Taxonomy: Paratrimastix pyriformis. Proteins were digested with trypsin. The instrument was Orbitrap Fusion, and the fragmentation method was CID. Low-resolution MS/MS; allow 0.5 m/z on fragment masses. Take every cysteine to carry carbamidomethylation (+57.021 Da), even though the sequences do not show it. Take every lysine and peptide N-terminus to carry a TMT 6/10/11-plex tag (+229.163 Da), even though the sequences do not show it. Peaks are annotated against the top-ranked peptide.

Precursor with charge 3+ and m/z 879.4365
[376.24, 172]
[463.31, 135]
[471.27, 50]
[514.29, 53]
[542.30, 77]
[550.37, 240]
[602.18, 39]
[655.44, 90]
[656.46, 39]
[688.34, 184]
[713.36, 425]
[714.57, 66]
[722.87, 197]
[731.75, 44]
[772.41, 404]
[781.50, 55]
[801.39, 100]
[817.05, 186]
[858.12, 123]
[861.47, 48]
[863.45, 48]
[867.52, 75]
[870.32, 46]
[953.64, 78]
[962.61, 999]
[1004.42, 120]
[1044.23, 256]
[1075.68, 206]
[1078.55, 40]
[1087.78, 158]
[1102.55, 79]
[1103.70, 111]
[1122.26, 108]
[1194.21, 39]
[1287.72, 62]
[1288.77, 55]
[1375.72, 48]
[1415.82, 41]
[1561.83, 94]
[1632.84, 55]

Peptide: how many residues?
19 residues in total.

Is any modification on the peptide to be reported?
None.

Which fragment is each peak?
376.24: y1; 463.31: y2; 550.37: y3; 713.36: y4; 1004.42: y6; 1075.68: y7; 801.39: b5; 1375.72: b10; 688.34: b10++; 731.75: b11++; 1561.83: b12; 781.50: b12++; 1632.84: b13; 817.05: b13++; 962.61: b15++; 1044.23: b16++; 1087.78: b17++; 655.44: b4-H2O; 722.87: b11-H2O++; 772.41: b12-H2O++; 953.64: b15-H2O++; 1078.55: b17-H2O++; 1122.26: b18-H2O++; 656.46: b4-H2O isotope

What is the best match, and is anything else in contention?
IMQAQSDDQESVAQYYSSK (almost certain, 99%)

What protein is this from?
WASH complex subunit 5 (PAPYR_7328, A0ABQ8UDC0), residues 588 to 606.

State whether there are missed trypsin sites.
Missed cleavages: none.

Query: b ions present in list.
b5, b10, b11, b12, b13, b15, b16 and b17.